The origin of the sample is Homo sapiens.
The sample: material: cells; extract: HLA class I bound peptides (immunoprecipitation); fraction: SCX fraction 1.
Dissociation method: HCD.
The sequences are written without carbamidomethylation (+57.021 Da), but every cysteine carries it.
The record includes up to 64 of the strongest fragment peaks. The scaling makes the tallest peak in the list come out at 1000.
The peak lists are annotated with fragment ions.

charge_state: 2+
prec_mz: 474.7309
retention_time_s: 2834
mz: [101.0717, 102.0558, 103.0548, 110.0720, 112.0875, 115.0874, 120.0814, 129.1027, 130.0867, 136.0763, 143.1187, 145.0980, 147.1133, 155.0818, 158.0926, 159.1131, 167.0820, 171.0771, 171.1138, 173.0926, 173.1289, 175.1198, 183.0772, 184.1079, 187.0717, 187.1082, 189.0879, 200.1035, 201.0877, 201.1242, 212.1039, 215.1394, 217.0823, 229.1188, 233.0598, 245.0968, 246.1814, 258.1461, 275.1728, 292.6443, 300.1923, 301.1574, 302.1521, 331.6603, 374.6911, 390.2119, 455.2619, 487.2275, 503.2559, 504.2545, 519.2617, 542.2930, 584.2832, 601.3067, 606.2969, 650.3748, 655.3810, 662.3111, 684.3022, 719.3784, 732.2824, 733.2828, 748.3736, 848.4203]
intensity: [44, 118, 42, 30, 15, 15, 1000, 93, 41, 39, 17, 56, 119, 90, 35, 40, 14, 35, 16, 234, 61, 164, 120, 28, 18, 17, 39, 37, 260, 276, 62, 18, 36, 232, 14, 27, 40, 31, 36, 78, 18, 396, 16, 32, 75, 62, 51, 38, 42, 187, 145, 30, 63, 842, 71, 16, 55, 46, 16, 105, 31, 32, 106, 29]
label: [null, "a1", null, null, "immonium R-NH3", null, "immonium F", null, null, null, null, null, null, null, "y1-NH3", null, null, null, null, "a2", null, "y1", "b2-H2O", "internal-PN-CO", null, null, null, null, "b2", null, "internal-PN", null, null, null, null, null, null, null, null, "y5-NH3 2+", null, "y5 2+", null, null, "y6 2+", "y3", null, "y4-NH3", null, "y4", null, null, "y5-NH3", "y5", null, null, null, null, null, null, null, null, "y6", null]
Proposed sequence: Q(+0.98)AFPNTNR (confident)
Monoisotopic mass: 947.4461 Da
Precursor mass error: +1.2 ppm
Bonds covered: 5 of 7
Source protein: Elongation factor 1-gamma (EEF1G, P26641)
Position in protein: 182-189
Taxon: Homo sapiens
Precursor neutral mass: 947.447 Da
Residues whose order the peaks leave open: Q1-A2, T6-N7